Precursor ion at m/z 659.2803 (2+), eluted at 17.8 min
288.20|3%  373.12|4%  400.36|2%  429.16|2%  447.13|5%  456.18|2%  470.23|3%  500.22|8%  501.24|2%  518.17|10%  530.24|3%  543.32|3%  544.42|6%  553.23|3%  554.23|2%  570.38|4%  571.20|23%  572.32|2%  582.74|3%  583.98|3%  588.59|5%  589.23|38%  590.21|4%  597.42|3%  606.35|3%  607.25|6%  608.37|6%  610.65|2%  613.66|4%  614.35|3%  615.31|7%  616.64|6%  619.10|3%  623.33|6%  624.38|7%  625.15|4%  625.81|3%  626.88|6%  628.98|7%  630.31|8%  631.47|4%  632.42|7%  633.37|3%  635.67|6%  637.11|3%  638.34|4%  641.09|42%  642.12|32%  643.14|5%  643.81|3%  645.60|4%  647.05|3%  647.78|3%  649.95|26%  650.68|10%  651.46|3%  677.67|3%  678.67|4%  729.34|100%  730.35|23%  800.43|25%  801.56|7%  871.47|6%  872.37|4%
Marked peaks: {"632.42": "y6+", "729.34": "y7+ +P", "800.43": "y8+ +A", "871.47": "y9+ +A", "447.13": "b4+", "518.17": "b5+ +A", "589.23": "b6+ +A", "543.32": "y5-H2O+", "614.35": "y6-H2O+", "615.31": "y6-NH3+", "500.22": "b5-H2O+", "571.20": "b6-H2O+", "501.24": "b5-H2O+ 13C", "572.32": "b6-H2O+ 13C", "590.21": "b6+ 13C", "633.37": "y6+ 13C", "730.35": "y7+ 13C", "801.56": "y8+ 13C"}
Sequence: TDDDAAPADAEAR 0.99
Monoisotopic mass: 1316.5481 Da; Share of listed intensity explained: 50%; Measured neutral mass: 1316.546 Da

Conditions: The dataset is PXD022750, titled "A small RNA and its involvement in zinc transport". Biological source: Haloferax volcanii. The study characterises the small RNA s479 of the halophilic archaeon Haloferax volcanii by comparing a s479 deletion strain with the wild type. Triplicate cultures of each strain were split into cytosolic and membrane fractions, and each fraction was analysed by label-free GeLC-MS/MS to find proteins under s479 control. Sample conditions: strain: H66; genotype: wild type; material: cells; extract: cytosolic fraction; medium: Hv-Ca medium with uracil; time: exponential phase (OD650 0.6-0.74). Digestion: trypsin. The fragmentation method was CID, and the measurements were made on LTQ Orbitrap Velos. MS2 resolution: low (0.5 m/z tolerance).